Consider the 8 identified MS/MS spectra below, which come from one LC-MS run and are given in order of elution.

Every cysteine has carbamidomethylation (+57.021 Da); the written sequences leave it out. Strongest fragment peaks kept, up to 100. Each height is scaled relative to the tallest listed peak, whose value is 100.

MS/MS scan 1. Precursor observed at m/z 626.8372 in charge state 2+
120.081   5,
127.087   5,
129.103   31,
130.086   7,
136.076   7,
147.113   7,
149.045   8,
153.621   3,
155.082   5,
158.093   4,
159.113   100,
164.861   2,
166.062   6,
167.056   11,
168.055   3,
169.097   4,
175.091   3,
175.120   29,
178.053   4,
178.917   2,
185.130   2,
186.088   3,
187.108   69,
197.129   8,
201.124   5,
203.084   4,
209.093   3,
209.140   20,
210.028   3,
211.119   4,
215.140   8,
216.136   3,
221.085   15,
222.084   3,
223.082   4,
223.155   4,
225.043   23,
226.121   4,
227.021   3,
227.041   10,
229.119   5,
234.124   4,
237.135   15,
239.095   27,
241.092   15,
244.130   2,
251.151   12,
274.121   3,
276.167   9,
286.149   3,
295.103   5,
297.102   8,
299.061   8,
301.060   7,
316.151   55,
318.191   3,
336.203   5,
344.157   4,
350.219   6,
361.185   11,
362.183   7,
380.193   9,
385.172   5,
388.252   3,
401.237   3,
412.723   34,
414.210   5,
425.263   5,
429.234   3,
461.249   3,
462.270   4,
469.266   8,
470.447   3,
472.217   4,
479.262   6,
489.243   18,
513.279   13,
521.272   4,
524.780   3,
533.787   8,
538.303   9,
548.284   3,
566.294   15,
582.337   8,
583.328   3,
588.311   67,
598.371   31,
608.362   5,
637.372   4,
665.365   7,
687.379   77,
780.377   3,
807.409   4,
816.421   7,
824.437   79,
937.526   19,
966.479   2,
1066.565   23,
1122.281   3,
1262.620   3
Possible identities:
  SVEIHVVQGER, very high
Formula: C53H89N17O18 | Share of listed intensity explained: 65% | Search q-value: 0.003 | Measured neutral mass: 1251.660 Da
Peak identities:
y1 +R: 175.120
y3 +GE: 361.185
y4 +Q: 489.243
y5 +V: 588.311
y6 +V: 687.379
y7 +H: 824.437
y7^2: 412.723
y8 +I: 937.526
y8^2: 469.266
y9 +E: 1066.565
y9^2: 533.787
b2 +SV: 187.108
b3 +E: 316.151
b4 +I: 429.234
b5 +H: 566.294
b6 +V: 665.365
y1-NH3: 158.093
y2-H2O: 286.149
y3-NH3: 344.157
y4-NH3: 472.217
y7-NH3: 807.409
y9-H2O^2: 524.780
b2-H2O: 169.097
b5-H2O: 548.284
a2: 159.113
a5: 538.303
a6: 637.372
int QG: 186.088
int VE-CO: 201.124
int HV-CO: 209.140
int IH-CO: 223.155
int VE: 229.119
int HV: 237.135
int IH: 251.151
int HVV: 336.203
int IHV: 350.219
int EIH-H2O: 362.183
int EIH: 380.193
int VEIH: 479.262

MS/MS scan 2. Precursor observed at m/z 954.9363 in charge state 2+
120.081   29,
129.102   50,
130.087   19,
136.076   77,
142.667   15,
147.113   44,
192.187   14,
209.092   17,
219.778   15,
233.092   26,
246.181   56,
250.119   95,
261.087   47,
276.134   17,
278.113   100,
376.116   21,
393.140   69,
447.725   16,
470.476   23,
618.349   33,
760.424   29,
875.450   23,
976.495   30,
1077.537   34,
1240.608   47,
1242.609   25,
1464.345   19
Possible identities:
  NYDFQYTTDAAKEDVK picked at isotope +1, very high
Formula: C84H122N20O31 | Share of listed intensity explained: 83% | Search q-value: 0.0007 | Measured neutral mass: 1907.858 Da (M+1 peak)
Peak identities:
y1 +K: 147.113
y2 +V: 246.181
y5 +KED: 618.349
y7 +AA: 760.424
y8 +D: 875.450
y9 +T: 976.495
y10 +T: 1077.537
y11 +Y: 1240.608
b2 +NY: 278.113
b3 +D: 393.140
y1-H2O: 129.102
y1-NH3: 130.087
b2-NH3: 261.087
b3-NH3: 376.116
a2: 250.119
int FQ: 276.134
immonium F: 120.081
immonium Y: 136.076

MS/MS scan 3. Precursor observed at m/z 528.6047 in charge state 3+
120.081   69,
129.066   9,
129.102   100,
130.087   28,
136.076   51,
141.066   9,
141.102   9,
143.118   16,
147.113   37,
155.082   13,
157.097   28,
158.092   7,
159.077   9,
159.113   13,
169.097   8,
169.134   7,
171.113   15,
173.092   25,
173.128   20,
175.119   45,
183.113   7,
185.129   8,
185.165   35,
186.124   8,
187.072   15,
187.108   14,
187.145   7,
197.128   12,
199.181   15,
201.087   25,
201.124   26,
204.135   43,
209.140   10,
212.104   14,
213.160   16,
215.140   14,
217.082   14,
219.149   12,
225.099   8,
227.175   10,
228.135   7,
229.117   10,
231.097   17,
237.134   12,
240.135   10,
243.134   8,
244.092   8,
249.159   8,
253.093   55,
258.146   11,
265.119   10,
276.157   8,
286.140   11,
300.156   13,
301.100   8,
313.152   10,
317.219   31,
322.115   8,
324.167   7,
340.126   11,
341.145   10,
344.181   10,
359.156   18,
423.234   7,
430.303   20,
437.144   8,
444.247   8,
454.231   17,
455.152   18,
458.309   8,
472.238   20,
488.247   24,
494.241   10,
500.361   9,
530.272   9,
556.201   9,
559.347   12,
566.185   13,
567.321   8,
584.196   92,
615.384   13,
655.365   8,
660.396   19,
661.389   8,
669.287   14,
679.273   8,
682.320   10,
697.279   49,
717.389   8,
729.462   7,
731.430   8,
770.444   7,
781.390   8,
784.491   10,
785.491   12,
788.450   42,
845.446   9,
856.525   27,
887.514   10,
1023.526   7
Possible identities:
  N(deam)HSDEIVGATEIIGK, very high
Formula: C67H110N18O26 | Share of listed intensity explained: 43% | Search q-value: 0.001 | Measured neutral mass: 1582.792 Da
Peak identities:
y1 +K: 147.113
y2 +G: 204.135
y3 +I: 317.219
y3^2: 159.113
y4 +I: 430.303
y5 +E: 559.347
y6 +T: 660.396
y7 +A: 731.430
y8 +G: 788.450
y9 +V: 887.514
b2 +N(deam)H: 253.093
b3 +S: 340.126
b4 +D: 455.152
b5 +E: 584.196
b6 +I: 697.279
y1-H2O: 129.102
y1-NH3: 130.087
y2-H2O: 186.124
y2-NH3: 187.108
y8-H2O: 770.444
b3-H2O: 322.115
b4-H2O: 437.144
b5-H2O: 566.185
b6-H2O: 679.273
b13-NH3^2: 682.320
a2: 225.099
a5: 556.201
a6: 669.287
int VGA: 228.135
int TEI: 344.181
int GATE: 359.156

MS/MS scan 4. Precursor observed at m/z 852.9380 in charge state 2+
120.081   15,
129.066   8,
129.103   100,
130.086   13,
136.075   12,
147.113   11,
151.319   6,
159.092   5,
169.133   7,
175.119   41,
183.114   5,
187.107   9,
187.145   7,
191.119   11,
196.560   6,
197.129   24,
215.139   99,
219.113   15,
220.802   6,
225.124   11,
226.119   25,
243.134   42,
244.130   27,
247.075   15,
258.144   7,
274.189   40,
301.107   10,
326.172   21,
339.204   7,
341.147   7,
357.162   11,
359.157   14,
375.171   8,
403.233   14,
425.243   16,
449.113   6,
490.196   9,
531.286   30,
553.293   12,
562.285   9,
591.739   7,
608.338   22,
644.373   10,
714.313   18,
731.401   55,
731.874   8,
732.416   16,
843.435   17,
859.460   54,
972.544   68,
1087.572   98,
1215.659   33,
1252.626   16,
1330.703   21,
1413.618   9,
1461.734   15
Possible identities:
  EIMDKDLQSIQEVR picked at isotope +1, very high
Formula: C71H122N20O26S | Share of listed intensity explained: 63% | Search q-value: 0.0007 | Measured neutral mass: 1703.861 Da (M+1 peak)
Peak identities:
y1 +R: 175.119
y2 +V: 274.189
y3 +E: 403.233
y4 +Q: 531.286
y5 +I: 644.373
y6 +S: 731.401
y7 +Q: 859.460
y8 +L: 972.544
y9 +D: 1087.572
y10 +K: 1215.659
y10^2: 608.338
y11 +D: 1330.703
y12 +M: 1461.734
b2 +EI: 243.134
b2-H2O: 225.124
b6-H2O: 714.313
a2: 215.139
p-H2O^2: 843.435
int DK: 244.130
int MD: 247.075
int DKD: 359.157
int MDK: 375.171
int MDKD: 490.196

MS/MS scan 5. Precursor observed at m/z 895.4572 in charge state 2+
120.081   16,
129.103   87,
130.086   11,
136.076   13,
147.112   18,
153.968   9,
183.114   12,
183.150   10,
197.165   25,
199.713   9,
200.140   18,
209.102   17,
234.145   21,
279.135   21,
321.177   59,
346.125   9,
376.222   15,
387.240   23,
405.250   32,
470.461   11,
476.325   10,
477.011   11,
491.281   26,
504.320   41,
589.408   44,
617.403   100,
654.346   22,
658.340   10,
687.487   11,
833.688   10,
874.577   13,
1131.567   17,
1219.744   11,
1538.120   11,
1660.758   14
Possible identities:
  KATEDLTQTFYGISSK picked at isotope +1, high
Formula: C79H125N19O28 | Share of listed intensity explained: 43% | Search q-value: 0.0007 | Measured neutral mass: 1788.900 Da (M+1 peak)
Peak identities:
y1 +K: 147.112
y2 +S: 234.145
y3 +S: 321.177
y5 +GI: 491.281
y6 +Y: 654.346
y10: 1131.567
b2 +KA: 200.140
b6: 658.340
y1-H2O: 129.103
y1-NH3: 130.086
b2-NH3: 183.114
int TED: 346.125
immonium F: 120.081
immonium Y: 136.076

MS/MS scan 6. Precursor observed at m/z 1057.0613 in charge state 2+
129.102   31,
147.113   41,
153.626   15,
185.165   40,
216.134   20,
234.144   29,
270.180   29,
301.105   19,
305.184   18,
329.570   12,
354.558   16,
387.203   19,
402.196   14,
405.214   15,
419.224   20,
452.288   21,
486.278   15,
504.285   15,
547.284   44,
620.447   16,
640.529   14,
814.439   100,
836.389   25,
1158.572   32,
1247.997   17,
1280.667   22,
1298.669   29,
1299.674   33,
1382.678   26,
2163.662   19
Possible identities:
  VIGFSILSHNETPGLGANASK picked at isotope +1, very high
Formula: C93H150N26O30 | Share of listed intensity explained: 69% | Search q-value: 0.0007 | Measured neutral mass: 2112.108 Da (M+1 peak)
Peak identities:
y1 +K: 147.113
y2 +S: 234.144
y3 +A: 305.184
y4 +N: 419.224
y6 +GA: 547.284
y9 +PGL: 814.439
y12 +NET: 1158.572
b3 +VIG: 270.180
b5 +FS: 504.285
b12: 1298.669
y1-H2O: 129.102
y2-H2O: 216.134
y4-NH3: 402.196
b12-H2O: 1280.667
a2: 185.165
int IGFS: 405.214
b12 13C: 1299.674

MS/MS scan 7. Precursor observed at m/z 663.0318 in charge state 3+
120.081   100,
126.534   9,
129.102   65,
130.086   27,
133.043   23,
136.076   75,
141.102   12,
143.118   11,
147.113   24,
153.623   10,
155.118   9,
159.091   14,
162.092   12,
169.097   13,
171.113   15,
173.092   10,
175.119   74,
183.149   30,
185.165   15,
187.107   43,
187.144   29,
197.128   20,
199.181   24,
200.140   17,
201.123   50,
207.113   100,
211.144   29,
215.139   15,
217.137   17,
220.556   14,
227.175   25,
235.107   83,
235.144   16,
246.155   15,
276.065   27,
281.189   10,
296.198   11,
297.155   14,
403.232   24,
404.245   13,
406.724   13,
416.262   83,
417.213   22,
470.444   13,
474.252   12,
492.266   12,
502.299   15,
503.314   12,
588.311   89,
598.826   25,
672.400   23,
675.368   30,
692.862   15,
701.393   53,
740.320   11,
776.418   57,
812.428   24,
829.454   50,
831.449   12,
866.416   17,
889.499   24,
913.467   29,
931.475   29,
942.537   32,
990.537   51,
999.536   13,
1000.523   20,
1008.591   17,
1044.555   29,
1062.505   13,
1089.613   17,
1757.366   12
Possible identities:
  KIETVDSGTIIQIGDGIAR picked at isotope +1, high
Formula: C85H148N24O30 | Share of listed intensity explained: 24% | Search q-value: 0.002 | Measured neutral mass: 1986.074 Da (M+1 peak)
Peak identities:
y1 +R: 175.119
y2 +A: 246.155
y4 +GI: 416.262
y6 +GD: 588.311
y7 +I: 701.393
y8 +Q: 829.454
y9 +I: 942.537
b9: 931.475
b10 +I: 1044.555
b9-H2O: 913.467

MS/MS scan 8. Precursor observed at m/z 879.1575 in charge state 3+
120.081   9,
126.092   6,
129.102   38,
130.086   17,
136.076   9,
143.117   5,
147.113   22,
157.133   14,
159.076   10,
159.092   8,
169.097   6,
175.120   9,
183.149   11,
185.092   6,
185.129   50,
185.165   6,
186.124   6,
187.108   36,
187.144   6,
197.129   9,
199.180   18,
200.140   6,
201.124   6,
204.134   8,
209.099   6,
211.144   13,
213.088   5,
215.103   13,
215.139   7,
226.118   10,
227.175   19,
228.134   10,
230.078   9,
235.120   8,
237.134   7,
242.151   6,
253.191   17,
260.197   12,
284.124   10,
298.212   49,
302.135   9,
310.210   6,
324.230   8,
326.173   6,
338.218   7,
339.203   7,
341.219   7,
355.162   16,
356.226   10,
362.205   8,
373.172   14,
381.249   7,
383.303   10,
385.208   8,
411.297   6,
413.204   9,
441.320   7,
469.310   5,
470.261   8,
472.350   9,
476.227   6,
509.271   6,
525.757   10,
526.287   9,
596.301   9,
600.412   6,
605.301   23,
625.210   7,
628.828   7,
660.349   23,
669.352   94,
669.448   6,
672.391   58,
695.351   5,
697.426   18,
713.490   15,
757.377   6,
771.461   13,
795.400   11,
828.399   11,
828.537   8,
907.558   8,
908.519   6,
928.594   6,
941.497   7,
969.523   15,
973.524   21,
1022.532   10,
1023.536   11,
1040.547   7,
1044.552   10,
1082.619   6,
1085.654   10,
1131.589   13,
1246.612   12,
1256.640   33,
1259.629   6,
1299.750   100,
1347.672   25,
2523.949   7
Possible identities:
  KNLIEVPIIGTTVPHNITGQFGTGK picked at isotope +1, high
Formula: C119H196N32O35 | Share of listed intensity explained: 34% | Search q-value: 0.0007 | Measured neutral mass: 2634.451 Da (M+1 peak)
Peak identities:
y1 +K: 147.113
y2 +G: 204.134
y4 +GT: 362.205
y5 +F: 509.271
y8 +TGQ: 795.400
y10 +NI: 1022.532
y12 +PH: 1256.640
y12^2: 628.828
y19^2: 969.523
b3 +KNL: 356.226
b4 +I: 469.310
b6 +EV: 697.426
b8 +PI: 907.558
y1-H2O: 129.102
y1-NH3: 130.086
y2-H2O: 186.124
y2-NH3: 187.108
y13-H2O^2: 669.352
y22-NH3^2: 1131.589
b2-NH3: 226.118
b3-H2O: 338.218
b3-NH3: 339.203
a4: 441.320
int VPI: 310.210
int PII: 324.230
int EVP: 326.173
int NLI: 341.219
int PIIG: 381.249
int NLIE: 470.261
immonium F: 120.081
y10 13C: 1023.536

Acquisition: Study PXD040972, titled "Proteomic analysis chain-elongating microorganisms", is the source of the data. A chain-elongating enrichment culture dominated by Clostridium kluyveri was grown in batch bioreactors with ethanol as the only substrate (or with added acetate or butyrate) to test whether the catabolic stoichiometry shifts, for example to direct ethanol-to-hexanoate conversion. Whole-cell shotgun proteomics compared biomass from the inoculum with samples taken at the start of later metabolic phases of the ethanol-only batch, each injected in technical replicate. Cleavage enzyme: trypsin. MS instrument: Q Exactive | fragmentation: HCD.